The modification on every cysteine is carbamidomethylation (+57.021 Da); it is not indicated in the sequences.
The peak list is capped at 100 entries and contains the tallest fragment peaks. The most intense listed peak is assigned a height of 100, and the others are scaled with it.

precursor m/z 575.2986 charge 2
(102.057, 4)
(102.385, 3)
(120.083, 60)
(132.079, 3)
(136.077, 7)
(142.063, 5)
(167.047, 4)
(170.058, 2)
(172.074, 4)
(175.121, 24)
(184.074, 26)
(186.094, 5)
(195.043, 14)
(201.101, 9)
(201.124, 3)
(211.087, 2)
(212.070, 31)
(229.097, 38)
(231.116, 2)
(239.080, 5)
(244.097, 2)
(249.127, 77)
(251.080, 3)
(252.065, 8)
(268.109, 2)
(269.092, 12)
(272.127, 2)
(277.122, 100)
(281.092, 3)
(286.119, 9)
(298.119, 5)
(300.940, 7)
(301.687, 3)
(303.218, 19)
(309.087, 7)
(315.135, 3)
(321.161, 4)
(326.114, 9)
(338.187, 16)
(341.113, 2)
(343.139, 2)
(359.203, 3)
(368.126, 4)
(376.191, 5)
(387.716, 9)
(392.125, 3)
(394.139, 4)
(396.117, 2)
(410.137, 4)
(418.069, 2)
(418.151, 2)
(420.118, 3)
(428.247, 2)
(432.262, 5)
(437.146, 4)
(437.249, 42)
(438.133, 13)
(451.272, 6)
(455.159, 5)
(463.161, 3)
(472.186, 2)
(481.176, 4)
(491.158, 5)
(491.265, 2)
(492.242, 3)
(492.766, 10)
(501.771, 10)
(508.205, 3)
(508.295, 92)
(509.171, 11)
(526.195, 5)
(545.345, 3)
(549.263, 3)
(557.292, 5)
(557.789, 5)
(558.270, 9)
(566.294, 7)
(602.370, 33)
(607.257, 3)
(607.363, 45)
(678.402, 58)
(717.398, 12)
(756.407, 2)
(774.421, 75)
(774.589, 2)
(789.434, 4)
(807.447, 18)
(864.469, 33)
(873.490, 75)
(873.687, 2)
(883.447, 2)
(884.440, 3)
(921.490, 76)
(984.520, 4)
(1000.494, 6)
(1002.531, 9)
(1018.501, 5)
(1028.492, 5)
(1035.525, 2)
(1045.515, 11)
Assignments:
m/z 175.121: y1 +R
m/z 338.187: y2 +Y
m/z 451.272: y3 +L
m/z 508.295: y4 +G
m/z 607.363: y5 +V
m/z 678.402: y6 +A
m/z 807.447: y7 +E
m/z 864.469: y8 +G
m/z 921.490: y9 +G
m/z 229.097: b2 +NN
m/z 286.119: b3 +G
m/z 343.139: b4 +G
m/z 472.186: b5 +E
m/z 321.161: y2-NH3
m/z 491.265: y4-NH3
m/z 789.434: y7-H2O
m/z 1018.501: y10-NH3
m/z 211.087: b2-H2O
m/z 212.070: b2-NH3
m/z 268.109: b3-H2O
m/z 269.092: b3-NH3
m/z 326.114: b4-NH3
m/z 455.159: b5-NH3
m/z 526.195: b6-NH3
m/z 201.101: a2
m/z 566.294: precursor-H2O^2
m/z 244.097: int. GGE
m/z 315.135: int. GGEA
m/z 102.057: imm E
m/z 136.077: imm Y
Possible identities:
1. NNGGEAVGLYR [fairly confident]
Elemental formula: C48H76N16O17
Theoretical neutral mass: 1148.5574 Da
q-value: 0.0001
Protein match: Phosphoenolpyruvate-protein phosphotransferase (ptsP, A0AAW9K5H8)
Residues: 288-298
Protein's organism: Carnobacterium maltaromaticum
Observed mass: 1148.583 Da
Likely also present: FEVGDGIEKR [z=2] - b2 277.122, y2 303.218, b3 376.191, y3 432.262, y4 545.345, y5 602.370, y6 717.398, y7 774.421, y8 873.490, y9 1002.531

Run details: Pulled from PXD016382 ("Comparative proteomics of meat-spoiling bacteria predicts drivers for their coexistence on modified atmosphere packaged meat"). Cells lysed in 8 M urea by bead beating, reduced (DTT), alkylated (chloroacetamide), trypsin digested, desalted; nanoLC C18 50 min gradient on Q Exactive HF-X, DDA, HCD, positive mode, label-free quantification. Sample conditions: material: bacterial cells; medium: meat simulation medium; time: exponential growth phase. Enzymatic digestion was performed using trypsin. Recorded with HCD fragmentation (instrument: Q Exactive HF-X).